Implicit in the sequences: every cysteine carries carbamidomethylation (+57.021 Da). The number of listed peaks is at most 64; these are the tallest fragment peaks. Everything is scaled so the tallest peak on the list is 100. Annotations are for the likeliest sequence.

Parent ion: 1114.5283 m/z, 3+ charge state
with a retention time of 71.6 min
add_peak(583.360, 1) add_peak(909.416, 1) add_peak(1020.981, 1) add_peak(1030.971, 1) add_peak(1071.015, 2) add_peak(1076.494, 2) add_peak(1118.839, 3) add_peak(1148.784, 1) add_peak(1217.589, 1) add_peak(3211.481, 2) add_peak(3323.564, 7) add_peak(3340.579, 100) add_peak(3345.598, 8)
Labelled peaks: 909.42 is y7, 583.36 is b5, 1020.98 is b17^2, 3340.58 is precursor
Leading candidate: NINKLPNNNYNLYQSSYVEYNWSNNFK picked at isotope +1 0.50 / NINKLPNNNYNLYQSSYVEYNWSNDFK 0.10 / none of these 0.40
More than one peptide fits the precursor and some of the fragments.
Measured neutral mass: 3340.563 Da (M+1 peak)

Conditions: The sample comes from Flavobacterium johnsoniae. Sample details: medium: CYE medium. Digested with trypsin. What were the spectra measured on? timsTOF Pro.